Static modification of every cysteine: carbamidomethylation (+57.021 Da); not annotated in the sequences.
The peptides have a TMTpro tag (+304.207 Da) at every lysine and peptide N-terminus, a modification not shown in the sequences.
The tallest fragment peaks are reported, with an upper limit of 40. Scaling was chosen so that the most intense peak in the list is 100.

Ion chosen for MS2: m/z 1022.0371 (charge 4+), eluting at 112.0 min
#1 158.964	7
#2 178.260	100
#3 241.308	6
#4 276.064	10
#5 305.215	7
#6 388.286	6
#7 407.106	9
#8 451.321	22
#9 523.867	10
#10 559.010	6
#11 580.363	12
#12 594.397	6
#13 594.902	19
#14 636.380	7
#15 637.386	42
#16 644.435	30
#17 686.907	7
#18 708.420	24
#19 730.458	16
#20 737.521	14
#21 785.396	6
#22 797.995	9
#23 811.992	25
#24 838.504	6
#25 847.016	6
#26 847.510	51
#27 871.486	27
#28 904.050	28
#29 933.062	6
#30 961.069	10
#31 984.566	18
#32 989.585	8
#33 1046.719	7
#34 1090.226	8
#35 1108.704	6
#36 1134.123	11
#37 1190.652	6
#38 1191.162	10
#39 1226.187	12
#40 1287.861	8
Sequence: KPVIAAVN[Deamidated]GYALGGGCELAMMCDIIYAGEK
Assignment confidence: 95%
Chemical formula: C162[13C]21H297N37[15N]6O52S4
Precursor mass error: -3.3 ppm
Backbone bonds with an ion: 19 of 29
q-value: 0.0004
Measured neutral mass: 4084.119 Da
Order taken from the database: P2-I4, N8-G9, C16-E17, M20-I24
Fragment matches: 276.064 -> int CD | 305.215 -> tag ion | 407.106 -> int MCD | 451.321 -> y1 | 523.867 -> b4^2 | 580.363 -> y2 | 594.902 -> b6^2 | 637.386 -> y3 | 644.435 -> b7^2 | 708.420 -> y4 | 730.458 -> b9^2 | 737.521 -> b1 | 811.992 -> b10^2 | 838.504 -> b11-18^2 | 847.510 -> b11^2 | 871.486 -> y5 | 904.050 -> b12^2 | 961.069 -> b14^2 | 984.566 -> y6 | 989.585 -> b15^2 | 1046.719 -> b4 | 1134.123 -> b17^2 | 1190.652 -> b18^2 | 1191.162 -> b18^2+i | 1226.187 -> b19^2 | 1287.861 -> b7

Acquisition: Material from Mus musculus was analysed. Conditions of this sample: material: heart. Proteins were subjected to digestion with trypsin. MS/MS on Orbitrap Fusion Lumos, fragmentation by HCD.